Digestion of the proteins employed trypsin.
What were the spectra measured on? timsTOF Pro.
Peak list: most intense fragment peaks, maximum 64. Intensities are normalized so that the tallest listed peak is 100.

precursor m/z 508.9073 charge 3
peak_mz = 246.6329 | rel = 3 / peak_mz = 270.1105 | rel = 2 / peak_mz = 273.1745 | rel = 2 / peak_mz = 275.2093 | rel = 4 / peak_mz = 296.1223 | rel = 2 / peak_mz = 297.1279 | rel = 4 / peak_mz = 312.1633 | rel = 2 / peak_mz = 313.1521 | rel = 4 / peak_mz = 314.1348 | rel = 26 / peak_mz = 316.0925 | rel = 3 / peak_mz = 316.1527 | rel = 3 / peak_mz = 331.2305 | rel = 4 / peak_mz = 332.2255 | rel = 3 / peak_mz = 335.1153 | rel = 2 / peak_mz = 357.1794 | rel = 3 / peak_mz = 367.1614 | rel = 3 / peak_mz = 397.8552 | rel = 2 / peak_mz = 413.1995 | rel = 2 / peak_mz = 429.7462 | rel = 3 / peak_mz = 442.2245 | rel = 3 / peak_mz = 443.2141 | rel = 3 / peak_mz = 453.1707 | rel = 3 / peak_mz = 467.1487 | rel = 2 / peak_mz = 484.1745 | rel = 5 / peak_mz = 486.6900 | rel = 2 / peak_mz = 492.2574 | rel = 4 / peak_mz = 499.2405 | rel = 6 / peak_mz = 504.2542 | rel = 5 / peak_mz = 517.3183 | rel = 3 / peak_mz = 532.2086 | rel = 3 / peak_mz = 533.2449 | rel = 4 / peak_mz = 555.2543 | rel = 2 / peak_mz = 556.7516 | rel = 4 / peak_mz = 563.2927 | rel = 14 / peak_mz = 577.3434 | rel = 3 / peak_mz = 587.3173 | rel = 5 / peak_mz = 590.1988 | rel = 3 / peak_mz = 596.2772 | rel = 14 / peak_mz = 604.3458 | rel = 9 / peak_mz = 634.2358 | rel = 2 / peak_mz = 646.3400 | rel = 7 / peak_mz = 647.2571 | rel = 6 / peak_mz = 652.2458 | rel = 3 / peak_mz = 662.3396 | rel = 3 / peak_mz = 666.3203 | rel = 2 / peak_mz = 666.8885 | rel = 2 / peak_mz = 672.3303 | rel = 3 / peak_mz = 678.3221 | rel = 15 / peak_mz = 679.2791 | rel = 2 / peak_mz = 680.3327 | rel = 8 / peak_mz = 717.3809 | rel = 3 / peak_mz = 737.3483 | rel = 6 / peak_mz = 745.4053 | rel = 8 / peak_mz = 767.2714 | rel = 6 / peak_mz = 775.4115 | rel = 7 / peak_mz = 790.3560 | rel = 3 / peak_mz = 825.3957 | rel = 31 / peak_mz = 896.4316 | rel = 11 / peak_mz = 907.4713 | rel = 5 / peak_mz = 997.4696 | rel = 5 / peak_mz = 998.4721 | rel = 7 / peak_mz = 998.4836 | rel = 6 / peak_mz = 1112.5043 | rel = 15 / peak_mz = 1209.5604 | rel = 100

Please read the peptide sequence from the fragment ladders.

With a charge of 3+, the precursor at m/z 508.9073 amounts to 1523.700 Da as a neutral molecule.

Here is the y series, read from the C-terminus and starting from water plus a proton (19.018):
y2 275.2093: +256.1915 = tentatively K + K
y3 332.2255: +57.0162 = G
y4 492.2574: +160.0319 = C(+57.02)
y5 563.2927: +71.0353 = A
y6 678.3221: +115.0294 = D
y7 825.3957: +147.0736 = F
y8 896.4316: +71.0359 = A
y9 997.4696: +101.0380 = T
y10 1112.5043: +115.0347 = D
y11 1209.5604: +97.0561 = P
MH+ minus the last y ion: 315.15 = residues left unassigned

We read the b series from the N-terminus, starting from a proton (1.007):
b? 316.1527: +315.1454 = residues left unassigned
b? 413.1995: +97.0468 = P

So far the sequence reads [315.1454 Da]PDTAFDAC[Carbamidomethyl]G[256.1915 Da], with masses in place of the unread parts.

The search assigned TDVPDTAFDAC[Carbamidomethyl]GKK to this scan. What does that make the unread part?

TDV weighs 315.143, for the gap of 315.1454.
KK weighs 256.190, for the gap of 256.1915.
Whole peptide: calculated 1523.693 Da, measured 1523.700.

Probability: 99%
Fragment matches:
246.63,y4^2+
275.21,y2
296.12,internal PDT-H2O
314.13,internal PDT
316.15,b3
332.23,y3
413.20,b4
492.26,y4
499.24,y9^2+
556.75,y10^2+
563.29,y5
596.28,y11-H2O^2+
678.32,y6
825.40,y7
896.43,y8
997.47,y9
1112.50,y10
1209.56,y11